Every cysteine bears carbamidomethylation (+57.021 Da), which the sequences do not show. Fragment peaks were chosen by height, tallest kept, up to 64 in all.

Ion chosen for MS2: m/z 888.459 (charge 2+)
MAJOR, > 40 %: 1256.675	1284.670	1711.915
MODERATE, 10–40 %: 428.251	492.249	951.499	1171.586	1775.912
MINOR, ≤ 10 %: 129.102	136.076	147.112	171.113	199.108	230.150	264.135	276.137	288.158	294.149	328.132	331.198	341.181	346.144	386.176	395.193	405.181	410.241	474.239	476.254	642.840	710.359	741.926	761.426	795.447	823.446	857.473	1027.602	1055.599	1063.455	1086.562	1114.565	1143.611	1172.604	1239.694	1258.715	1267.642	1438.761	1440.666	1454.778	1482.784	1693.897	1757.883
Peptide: NDRPGGLLQYGIPTM(+15.99)K
ID confidence: very strong, 99%
Lower-ranked matches: none found
PTMs: oxidation on M15 | Chemical formula: C77H126N22O24S | Calculated mass: 1774.9036 Da | Intensity explained: 78%
Identified fragments:
* 129.10 = y1-18
* 136.08 = Y immonium
* 147.11 = y1
* 230.15 = y2-64
* 276.14 = y2-18
* 294.15 = y2
* 328.13 = int. PTM(+15.99)-18
* 331.20 = y3-64
* 346.14 = int. PTM(+15.99)
* 386.18 = b3
* 395.19 = y3
* 428.25 = y4-64
* 474.24 = y4-18
* 476.25 = b9^2+
* 492.25 = y4
* 642.84 = b12^2+
* 710.36 = b7
* 795.45 = a8
* 823.45 = b8
* 951.50 = b9
* 1114.57 = b10
* 1171.59 = b11
* 1256.68 = a12
* 1267.64 = b12-17
* 1284.67 = b12
* 1454.78 = a14
* 1482.78 = b14
* 1775.91 = precursor

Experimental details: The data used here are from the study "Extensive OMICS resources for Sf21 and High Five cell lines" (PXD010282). Organisms in this study: Spodoptera frugiperda and Trichoplusia ni. Experimental condition: strain: High Five; material: cells; extract: tryptic peptides, high pH reversed-phase prefractionated; method: MaxQuant Andromeda peak list, HCD FTMS. The proteins were cleaved with trypsin. Multiply charged fragments may be listed at their singly charged m/z, since the data were charge-deconvoluted.